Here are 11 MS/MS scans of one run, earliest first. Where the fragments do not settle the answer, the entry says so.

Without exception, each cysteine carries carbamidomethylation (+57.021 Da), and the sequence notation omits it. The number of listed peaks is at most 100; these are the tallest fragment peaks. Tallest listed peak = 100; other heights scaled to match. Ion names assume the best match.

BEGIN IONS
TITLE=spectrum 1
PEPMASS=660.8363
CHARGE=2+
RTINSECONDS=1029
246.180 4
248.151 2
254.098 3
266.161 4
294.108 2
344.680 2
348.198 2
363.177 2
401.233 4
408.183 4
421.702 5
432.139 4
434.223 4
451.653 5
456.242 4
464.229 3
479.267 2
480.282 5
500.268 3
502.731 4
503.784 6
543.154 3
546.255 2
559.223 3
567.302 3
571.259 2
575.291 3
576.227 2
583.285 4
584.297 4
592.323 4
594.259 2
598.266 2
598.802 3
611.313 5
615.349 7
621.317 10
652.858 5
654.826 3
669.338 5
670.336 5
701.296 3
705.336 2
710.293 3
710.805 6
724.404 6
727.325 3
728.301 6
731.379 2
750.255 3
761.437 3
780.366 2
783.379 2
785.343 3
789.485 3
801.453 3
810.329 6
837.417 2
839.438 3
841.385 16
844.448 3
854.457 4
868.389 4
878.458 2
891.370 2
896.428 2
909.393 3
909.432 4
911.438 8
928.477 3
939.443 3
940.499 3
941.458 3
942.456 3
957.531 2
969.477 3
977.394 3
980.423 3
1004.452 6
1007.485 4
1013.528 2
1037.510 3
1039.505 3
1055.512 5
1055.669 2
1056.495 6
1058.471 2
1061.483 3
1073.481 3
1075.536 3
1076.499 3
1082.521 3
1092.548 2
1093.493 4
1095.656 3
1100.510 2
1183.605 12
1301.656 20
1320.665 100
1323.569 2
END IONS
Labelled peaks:
246.180 y2
248.151 b2-H2O
266.161 b2
480.282 y4
502.731 b8++
710.293 b6-H2O
728.301 b6
837.417 y7-H2O
841.385 b7
1004.452 b8
1037.510 y9-H2O
1055.512 y9
1058.471 b9-NH3
1183.605 y10
1320.665 parent
Candidate: HKAEDM(+15.99)IYAVK, probability 0.80
Observed mass: 1319.658 Da

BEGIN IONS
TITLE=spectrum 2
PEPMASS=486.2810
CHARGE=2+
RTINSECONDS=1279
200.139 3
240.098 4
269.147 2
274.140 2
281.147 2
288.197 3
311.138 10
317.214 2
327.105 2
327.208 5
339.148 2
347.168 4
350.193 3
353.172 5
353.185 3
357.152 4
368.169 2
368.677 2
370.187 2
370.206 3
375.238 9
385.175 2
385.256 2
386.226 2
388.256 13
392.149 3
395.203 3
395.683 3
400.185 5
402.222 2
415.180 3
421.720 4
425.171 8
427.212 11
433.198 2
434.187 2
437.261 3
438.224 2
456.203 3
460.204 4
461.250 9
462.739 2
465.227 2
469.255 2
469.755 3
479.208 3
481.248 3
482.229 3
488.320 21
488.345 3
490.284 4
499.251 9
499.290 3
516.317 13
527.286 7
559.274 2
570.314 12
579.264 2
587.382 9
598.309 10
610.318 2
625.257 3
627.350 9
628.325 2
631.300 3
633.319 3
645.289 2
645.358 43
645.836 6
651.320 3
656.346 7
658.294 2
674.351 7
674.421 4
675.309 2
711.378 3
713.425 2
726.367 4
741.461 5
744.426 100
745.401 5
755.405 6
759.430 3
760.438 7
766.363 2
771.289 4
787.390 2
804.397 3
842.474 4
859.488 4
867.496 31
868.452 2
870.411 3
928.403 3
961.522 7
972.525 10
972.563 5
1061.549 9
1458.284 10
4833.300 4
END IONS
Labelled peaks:
200.139 a2
317.214 y3
327.208 b3
388.256 y4
400.185 int. EQAA
499.290 y5-NH3
516.317 y5
627.350 y6-H2O
628.325 y6-NH3
645.358 y6
726.367 b7
744.426 y7
Candidate: NIVEQAAVK, probability 0.95
Theoretical neutral mass: 970.5447 Da
Observed mass: 970.547 Da
Order not fixed by the main ion series: N1-I2, V8-K9

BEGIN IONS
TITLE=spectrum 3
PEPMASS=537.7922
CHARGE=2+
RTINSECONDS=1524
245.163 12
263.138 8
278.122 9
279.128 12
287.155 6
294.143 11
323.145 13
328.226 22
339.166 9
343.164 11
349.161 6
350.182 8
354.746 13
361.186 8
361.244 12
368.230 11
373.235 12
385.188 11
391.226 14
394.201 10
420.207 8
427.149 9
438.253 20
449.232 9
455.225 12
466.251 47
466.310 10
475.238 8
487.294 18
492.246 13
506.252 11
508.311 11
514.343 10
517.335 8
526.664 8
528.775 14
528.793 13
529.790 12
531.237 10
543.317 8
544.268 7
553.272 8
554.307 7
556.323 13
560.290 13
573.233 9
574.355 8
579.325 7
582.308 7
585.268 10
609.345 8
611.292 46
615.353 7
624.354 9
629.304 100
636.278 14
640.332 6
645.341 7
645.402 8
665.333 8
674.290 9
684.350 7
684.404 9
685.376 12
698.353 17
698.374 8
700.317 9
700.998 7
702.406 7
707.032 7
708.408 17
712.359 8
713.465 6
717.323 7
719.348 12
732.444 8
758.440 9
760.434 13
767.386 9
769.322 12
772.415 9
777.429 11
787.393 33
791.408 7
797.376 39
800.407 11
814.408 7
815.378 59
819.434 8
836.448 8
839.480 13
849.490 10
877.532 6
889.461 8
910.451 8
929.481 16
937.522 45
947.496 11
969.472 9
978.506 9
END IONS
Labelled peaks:
349.161 b3-H2O
492.246 int. TQVY
528.793 parent-H2O++
609.345 y4
611.292 b5-H2O
629.304 b5
708.408 y5
787.393 a6
797.376 b6-H2O
815.378 b6
819.434 y6-NH3
910.451 b7-H2O
937.522 y7
Candidate: HTQVYWIK, probability 0.75
Observed mass: 1073.570 Da

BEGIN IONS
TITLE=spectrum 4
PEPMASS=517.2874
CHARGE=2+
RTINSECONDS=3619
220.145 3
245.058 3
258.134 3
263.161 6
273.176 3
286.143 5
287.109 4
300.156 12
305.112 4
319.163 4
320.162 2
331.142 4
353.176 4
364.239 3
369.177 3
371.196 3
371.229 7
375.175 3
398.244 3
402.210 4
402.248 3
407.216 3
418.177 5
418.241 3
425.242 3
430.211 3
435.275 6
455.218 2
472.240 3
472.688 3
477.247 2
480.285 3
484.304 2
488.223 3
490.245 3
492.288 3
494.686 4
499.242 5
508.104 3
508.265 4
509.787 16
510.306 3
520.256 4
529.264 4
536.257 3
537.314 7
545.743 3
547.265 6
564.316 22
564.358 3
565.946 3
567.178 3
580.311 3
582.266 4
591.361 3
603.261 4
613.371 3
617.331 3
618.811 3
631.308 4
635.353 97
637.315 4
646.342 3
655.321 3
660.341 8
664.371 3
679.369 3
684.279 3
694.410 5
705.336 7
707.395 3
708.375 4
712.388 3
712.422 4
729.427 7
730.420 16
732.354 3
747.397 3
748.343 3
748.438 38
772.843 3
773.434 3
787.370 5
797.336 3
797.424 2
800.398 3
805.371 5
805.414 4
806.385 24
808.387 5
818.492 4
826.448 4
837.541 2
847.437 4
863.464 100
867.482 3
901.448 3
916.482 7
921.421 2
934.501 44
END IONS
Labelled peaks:
286.143 b3
300.156 int. ADL
371.196 int. ADLA
435.275 y3
564.316 y4
635.353 y5
730.420 y6-H2O
748.438 y6
863.464 y7
934.501 y8
Candidate: VADLAEFIR, probability 0.95
Theoretical neutral mass: 1032.5604 Da
Observed mass: 1032.560 Da
Order not fixed by the main ion series: F7-R9

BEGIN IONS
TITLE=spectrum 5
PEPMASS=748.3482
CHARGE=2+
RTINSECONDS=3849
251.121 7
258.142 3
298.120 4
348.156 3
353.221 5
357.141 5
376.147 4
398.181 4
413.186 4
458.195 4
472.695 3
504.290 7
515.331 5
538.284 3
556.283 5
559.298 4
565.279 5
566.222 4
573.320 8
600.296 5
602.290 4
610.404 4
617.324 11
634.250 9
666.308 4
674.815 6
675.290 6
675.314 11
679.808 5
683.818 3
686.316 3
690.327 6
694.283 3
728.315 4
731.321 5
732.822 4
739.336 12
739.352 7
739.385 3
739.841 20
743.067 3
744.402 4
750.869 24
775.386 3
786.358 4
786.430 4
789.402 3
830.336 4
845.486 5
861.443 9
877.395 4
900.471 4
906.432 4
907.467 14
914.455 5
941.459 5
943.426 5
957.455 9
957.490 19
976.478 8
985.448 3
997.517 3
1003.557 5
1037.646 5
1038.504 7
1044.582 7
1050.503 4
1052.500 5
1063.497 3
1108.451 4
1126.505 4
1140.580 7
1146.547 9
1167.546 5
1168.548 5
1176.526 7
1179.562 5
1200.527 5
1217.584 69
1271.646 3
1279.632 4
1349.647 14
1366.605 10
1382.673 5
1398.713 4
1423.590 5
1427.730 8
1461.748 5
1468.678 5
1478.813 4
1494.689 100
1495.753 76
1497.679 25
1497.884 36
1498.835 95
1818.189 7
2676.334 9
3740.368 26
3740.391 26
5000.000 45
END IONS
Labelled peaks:
458.195 b4
515.331 y4
739.336 parent-H2O++
739.841 parent-NH3++
744.402 y6
907.467 y7
1038.504 y8
1167.546 y9
1168.548 y9 iso1
Candidate: DVNEMYDNILNR, probability 0.65
Observed mass: 1494.682 Da

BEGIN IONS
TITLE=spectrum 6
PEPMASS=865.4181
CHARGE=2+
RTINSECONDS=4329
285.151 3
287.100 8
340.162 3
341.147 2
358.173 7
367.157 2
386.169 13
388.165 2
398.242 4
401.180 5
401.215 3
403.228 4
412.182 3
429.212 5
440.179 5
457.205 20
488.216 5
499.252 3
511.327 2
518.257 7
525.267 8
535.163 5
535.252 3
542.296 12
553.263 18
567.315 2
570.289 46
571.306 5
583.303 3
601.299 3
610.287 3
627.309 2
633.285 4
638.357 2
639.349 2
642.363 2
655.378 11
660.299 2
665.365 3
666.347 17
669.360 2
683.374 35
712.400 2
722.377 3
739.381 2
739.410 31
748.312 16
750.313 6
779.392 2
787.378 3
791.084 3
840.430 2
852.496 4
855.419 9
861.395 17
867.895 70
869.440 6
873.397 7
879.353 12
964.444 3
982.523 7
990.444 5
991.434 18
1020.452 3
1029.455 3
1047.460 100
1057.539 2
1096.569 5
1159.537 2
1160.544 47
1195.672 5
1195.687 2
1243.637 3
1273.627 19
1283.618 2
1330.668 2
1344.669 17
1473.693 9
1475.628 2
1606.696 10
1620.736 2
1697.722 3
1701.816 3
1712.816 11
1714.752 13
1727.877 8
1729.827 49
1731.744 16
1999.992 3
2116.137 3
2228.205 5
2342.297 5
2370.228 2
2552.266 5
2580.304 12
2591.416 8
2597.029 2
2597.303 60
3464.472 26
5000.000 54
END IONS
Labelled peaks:
287.100 b3
358.173 a4
386.169 b4
429.212 a5
440.179 b5-NH3
457.205 b5
542.296 a6
553.263 b6-NH3
570.289 b6
655.378 a7
665.365 b7-H2O
666.347 b7-NH3
683.374 b7
722.377 y13++
779.392 y14++
869.440 b9
982.523 b10
Candidate: GDNVALIGEIDEELDK, probability 0.85
Theoretical neutral mass: 1728.8418 Da
Observed mass: 1728.822 Da
Order not fixed by the main ion series: G1-D2, G8-E9, D11-K16

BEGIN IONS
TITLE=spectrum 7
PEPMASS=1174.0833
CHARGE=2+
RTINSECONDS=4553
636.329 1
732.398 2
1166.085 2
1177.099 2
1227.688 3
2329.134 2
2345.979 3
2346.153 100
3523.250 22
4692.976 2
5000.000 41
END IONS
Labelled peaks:
732.398 y6
Candidate: DTLEIAAQCAIEKGDIPAFER, probability 0.50
Observed mass: 2346.152 Da

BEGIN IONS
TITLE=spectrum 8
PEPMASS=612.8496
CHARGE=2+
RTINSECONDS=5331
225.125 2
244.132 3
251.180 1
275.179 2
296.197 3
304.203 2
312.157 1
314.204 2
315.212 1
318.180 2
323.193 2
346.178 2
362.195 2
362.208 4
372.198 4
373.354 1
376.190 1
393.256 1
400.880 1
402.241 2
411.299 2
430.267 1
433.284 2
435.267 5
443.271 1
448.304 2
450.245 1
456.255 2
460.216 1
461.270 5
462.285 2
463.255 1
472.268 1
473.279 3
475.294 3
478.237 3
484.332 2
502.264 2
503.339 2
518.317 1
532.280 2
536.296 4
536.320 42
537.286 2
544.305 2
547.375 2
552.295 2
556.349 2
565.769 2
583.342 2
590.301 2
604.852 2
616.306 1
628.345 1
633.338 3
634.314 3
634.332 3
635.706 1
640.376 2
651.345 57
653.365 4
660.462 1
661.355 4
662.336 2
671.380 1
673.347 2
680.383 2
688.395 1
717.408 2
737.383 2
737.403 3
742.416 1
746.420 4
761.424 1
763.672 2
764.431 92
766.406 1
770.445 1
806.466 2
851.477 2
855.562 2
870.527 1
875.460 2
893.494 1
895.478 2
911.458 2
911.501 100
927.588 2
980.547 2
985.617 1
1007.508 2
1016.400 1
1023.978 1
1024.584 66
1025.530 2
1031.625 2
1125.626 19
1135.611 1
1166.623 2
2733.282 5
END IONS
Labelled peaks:
296.197 b3-H2O
314.204 b3
362.208 int. TLF
433.284 a4
435.267 y3
443.271 b4-H2O
456.255 y7++
461.270 b4
475.294 int. TLFL
518.317 y4-H2O
536.320 y4
556.349 b5-H2O
633.338 y5-H2O
634.314 y5-NH3
651.345 y5
671.380 b6-H2O
746.420 y6-H2O
764.431 y6
893.494 y7-H2O
911.501 y7
1024.584 y8
1125.626 y9
Candidate: VTLFLDTLFR, probability 0.90
Theoretical neutral mass: 1223.6914 Da
Observed mass: 1223.685 Da
Order not fixed by the main ion series: L8-R10

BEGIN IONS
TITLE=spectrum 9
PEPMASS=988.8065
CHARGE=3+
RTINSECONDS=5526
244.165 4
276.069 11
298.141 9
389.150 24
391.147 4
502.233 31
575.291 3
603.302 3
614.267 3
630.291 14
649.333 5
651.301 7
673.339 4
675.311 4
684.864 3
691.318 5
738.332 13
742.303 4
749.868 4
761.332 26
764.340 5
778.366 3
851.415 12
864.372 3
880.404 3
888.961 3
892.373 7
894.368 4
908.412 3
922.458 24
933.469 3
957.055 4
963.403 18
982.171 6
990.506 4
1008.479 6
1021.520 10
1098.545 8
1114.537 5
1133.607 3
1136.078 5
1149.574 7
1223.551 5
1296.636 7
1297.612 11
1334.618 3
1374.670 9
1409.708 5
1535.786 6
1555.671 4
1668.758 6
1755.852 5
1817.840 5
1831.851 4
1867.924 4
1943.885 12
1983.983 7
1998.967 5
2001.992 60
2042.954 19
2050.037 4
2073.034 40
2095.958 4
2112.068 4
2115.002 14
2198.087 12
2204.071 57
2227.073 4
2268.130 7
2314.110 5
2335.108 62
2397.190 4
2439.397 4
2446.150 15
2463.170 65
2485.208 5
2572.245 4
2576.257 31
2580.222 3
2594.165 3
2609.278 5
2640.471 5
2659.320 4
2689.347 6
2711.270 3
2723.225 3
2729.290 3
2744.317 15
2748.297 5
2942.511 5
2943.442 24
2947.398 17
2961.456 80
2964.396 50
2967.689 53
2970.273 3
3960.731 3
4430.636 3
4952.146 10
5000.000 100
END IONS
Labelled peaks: no ion series assigned
Candidate: no reliable match
Observed mass: 2963.398 Da

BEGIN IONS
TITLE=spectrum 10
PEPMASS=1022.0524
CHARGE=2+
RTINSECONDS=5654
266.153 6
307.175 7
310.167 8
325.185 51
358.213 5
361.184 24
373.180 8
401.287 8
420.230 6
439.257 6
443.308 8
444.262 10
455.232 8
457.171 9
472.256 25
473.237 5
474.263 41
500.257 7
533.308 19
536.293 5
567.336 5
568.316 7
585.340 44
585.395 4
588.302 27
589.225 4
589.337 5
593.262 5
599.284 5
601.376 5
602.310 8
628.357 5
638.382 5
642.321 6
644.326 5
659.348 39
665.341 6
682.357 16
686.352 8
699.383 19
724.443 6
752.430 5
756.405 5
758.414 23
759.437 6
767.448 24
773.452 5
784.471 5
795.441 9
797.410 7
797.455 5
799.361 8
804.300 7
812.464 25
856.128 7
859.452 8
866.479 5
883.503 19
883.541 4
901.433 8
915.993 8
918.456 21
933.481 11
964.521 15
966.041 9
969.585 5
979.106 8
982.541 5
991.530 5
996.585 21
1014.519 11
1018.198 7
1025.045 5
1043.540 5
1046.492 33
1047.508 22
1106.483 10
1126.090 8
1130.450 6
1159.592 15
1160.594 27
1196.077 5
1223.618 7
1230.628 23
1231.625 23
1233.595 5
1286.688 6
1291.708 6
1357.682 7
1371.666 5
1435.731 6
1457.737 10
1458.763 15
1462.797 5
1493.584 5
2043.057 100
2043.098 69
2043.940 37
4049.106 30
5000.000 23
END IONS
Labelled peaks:
307.175 b3-H2O
325.185 b3
358.213 int. PIF
361.184 y3
444.262 a4
455.232 b4-NH3
472.256 b4
474.263 y4
567.336 b5-H2O
568.316 b5-NH3
585.340 b5
588.302 y5
642.321 y6-NH3
659.348 y6
682.357 b6-NH3
699.383 b6
758.414 y7
784.471 a7
795.441 b7-NH3
812.464 b7
859.452 y15++
866.479 b8-NH3
883.503 b8
901.433 y8-NH3
915.993 y16++
918.456 y8
964.521 y17++
996.585 b9
1046.492 y9
1159.592 y10
1160.594 y10 iso1
1230.628 y11
1231.625 y11 iso1
1457.737 y13
Candidate: NPIFINLALQCVANIGER at M+1, probability 0.90
Theoretical neutral mass: 2041.0779 Da
Observed mass: 2042.090 Da (M+1 peak)
Order not fixed by the main ion series: G16-R18

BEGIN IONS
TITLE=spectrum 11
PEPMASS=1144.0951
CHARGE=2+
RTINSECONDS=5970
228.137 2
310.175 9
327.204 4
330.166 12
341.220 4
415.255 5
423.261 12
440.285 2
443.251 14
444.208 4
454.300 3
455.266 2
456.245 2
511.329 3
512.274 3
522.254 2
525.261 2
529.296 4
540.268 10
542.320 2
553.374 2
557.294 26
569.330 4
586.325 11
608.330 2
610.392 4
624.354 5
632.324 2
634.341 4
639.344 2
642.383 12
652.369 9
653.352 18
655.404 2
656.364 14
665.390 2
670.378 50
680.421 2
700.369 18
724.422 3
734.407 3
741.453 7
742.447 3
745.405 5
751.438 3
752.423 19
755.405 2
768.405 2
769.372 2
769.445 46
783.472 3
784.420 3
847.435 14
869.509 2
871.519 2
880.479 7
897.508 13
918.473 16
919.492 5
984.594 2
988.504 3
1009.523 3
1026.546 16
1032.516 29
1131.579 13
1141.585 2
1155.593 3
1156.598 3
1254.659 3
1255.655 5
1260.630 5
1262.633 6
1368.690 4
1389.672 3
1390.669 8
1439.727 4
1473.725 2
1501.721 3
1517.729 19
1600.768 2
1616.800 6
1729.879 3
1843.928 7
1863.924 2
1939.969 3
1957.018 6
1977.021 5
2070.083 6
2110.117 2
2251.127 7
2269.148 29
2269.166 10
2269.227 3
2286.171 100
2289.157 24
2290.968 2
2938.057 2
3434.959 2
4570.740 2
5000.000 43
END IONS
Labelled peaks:
228.137 b2
341.220 b3
454.300 b4
569.330 b5
665.390 b6-NH3
869.509 a9
880.479 b9-NH3
897.508 b9
1009.523 b10-NH3
1026.546 b10
1141.585 b11
1254.659 b12
1390.669 y12
1517.729 y14-NH3
Candidate: LNLIDLAGSEDISRSKVEGDR, probability 0.75
Observed mass: 2286.176 Da

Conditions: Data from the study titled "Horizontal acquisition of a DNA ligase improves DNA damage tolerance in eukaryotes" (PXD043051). The sample under study is from Adineta vaga. Sample details: material: whole animal soluble protein extract. Digestion was done with trypsin. Measurements were performed with timsTOF Pro as the instrument.